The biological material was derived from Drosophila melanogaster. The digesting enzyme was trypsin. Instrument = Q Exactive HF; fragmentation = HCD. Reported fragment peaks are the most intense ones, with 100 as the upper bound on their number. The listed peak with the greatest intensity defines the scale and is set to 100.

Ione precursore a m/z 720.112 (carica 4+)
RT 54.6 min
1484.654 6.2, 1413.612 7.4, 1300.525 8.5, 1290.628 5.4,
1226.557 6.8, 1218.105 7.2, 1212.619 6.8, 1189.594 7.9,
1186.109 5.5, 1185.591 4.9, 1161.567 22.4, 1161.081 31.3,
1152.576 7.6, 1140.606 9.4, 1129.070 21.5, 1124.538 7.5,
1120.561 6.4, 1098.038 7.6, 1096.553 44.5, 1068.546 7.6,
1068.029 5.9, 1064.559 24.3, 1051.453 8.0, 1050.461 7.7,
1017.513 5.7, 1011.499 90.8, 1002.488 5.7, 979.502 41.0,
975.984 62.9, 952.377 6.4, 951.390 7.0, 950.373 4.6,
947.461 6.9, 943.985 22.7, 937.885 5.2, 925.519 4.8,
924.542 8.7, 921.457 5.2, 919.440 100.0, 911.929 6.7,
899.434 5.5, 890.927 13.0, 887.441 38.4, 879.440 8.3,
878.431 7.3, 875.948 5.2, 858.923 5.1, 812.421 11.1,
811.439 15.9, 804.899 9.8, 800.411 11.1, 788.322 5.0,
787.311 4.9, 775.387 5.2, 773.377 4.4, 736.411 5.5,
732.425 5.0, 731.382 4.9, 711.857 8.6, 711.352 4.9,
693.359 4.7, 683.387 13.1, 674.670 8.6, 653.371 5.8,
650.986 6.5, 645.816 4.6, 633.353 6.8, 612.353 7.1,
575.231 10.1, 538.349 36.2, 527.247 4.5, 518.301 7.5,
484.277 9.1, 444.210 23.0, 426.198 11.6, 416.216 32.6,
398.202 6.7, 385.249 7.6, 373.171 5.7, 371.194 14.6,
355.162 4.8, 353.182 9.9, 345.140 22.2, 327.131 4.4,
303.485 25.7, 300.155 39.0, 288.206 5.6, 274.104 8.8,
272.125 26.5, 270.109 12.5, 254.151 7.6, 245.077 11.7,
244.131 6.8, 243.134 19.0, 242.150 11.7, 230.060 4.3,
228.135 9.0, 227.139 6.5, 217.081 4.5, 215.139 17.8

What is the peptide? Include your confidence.
ATDGVIEGIAIGGDRYPGSTFM(+15.99)DHILR (99%)

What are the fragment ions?
288.206 (y2 +LR), 538.349 (y4 +HI), 653.371 (y5 +D), 800.411 (y6 +M(+15.99)), 947.461 (y7 +F), 398.202 (y10^3 +GST), 804.899 (y13^2 +RYP), 890.927 (y15^2 +GD), 919.440 (y16^2 +G), 975.984 (y17^2 +I), 650.986 (y17^3), 1011.499 (y18^2 +A), 674.670 (y18^3), 1068.029 (y19^2 +I), 1096.553 (y20^2 +G), 731.382 (y20^3), 1161.081 (y21^2 +E), 345.140 (b4), 444.210 (b5 +V), 736.411 (y6-CH4SO), 858.923 (y15-CH4SO^2), 887.441 (y16-CH4SO^2), 943.985 (y17-CH4SO^2), 979.502 (y18-CH4SO^2), 1002.488 (y18-H2O^2), 1064.559 (y20-CH4SO^2), 1129.070 (y21-CH4SO^2), 1152.576 (y21-NH3^2), 270.109 (b3-H2O), 327.131 (b4-H2O), 426.198 (b5-H2O), 416.216 (a5), 215.139 (IE-CO internal), 217.081 (TD internal), 228.135 (IGG internal), 242.150 (GIA internal), 243.134 (IE internal), 272.125 (DGV internal), 274.104 (TDG internal), 300.155 (IEG internal), 371.194 (EGIA internal), 373.171 (TDGV internal)

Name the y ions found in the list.
y2, y4, y5, y6, y7, y10, y13, y15, y16, y17, y18, y19, y20 and y21.